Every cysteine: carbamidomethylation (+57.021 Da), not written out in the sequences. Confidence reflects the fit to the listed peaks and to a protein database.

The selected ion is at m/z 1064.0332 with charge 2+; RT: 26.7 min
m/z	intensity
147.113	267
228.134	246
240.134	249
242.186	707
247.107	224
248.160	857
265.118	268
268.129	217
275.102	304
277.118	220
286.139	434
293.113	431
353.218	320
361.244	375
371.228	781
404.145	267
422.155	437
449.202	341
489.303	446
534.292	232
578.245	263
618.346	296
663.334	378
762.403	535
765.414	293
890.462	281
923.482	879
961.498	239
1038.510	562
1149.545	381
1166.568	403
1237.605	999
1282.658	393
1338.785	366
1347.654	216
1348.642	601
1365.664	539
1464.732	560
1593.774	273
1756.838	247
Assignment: LKEYEVQAQDGTFEQITK
Estimated confidence: very high
Mods: none
Chemical formula: C94H147N23O33
Precursor mass error: -0.6 ppm
Explained intensity: 85%
Cleavages seen: 15 of 17
Protein match: Small ribosomal subunit protein uS2 (rpsB, B6EK57)
Order not fixed by the main ion series: L1-K2, G11-T12
Ions assigned: 1237.605 -> y11 | 923.482 -> y8 | 248.160 -> y2 | 371.228 -> b3 | 242.186 -> b2 | 1348.642 -> y12-NH3 | 1038.510 -> y9 | 1464.732 -> y13 | 1365.664 -> y12 | 762.403 -> b6 | 489.303 -> y4 | 422.155 -> internal-EYE | 293.113 -> internal-EY | 1166.568 -> y10 | 1149.545 -> y10-NH3 | 663.334 -> b5 | 361.244 -> y3 | 353.218 -> b3-H2O | 275.102 -> internal-EY-H2O | 618.346 -> y5 | 765.414 -> y6 | 890.462 -> b7 | 1593.774 -> y14 | 265.118 -> internal-EY-CO | 404.145 -> internal-EYE-H2O | 147.113 -> y1 | 1756.838 -> y15 | 228.134 -> internal-VQ | 961.498 -> b8 | 534.292 -> b4 | 277.118 -> internal-FE | 1347.654 -> y12-H2O

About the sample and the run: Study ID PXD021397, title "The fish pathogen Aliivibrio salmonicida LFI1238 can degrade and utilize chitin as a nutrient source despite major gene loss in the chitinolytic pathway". The sample analysed here came from Aliivibrio salmonicida LFI1238. Sample details: strain: LFI1238; medium: minimal medium with 1% beta-chitin as sole carbon source; time: mid-exponential phase. Digestion enzyme: trypsin. Mass spectrometer Q Exactive, fragmentation HCD.